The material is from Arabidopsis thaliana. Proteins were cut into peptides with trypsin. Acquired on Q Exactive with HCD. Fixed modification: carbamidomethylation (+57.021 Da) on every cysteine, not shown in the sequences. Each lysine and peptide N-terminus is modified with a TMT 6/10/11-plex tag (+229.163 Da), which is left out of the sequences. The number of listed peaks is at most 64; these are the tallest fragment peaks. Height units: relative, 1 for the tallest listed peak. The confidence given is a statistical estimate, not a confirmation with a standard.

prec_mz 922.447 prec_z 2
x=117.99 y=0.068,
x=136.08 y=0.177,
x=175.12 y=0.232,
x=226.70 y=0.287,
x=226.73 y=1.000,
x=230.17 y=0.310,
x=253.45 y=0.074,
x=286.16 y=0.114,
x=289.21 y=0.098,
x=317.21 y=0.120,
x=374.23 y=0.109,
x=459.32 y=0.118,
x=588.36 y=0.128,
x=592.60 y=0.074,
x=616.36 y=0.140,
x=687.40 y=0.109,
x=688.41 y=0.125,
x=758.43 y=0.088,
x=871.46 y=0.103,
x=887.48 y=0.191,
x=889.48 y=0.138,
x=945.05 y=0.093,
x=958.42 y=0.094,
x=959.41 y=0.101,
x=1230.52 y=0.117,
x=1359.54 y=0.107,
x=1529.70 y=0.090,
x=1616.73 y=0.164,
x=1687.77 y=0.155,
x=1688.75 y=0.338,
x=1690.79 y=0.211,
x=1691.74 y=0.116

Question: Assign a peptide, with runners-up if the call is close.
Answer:
* SGIEAAEYACEMQR [very strong, 99%]

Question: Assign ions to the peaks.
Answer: {"imm Y": 136.08, "y1": 175.12, "intact tag": 230.17, "y2-NH3": 286.16, "a1": 289.21, "b1": 317.21, "b2": 374.23, "a3": 459.32, "a4": 588.36, "b4": 616.36, "b5": 687.40, "b6": 758.43, "b7": 887.48}

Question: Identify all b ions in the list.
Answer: b1, b2, b4, b5, b6 and b7.

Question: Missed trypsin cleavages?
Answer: No missed sites.

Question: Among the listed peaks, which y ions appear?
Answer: y1.

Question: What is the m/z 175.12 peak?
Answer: The annotation at m/z 175.12 is y1, which stands for the last residue (R), charge 1+.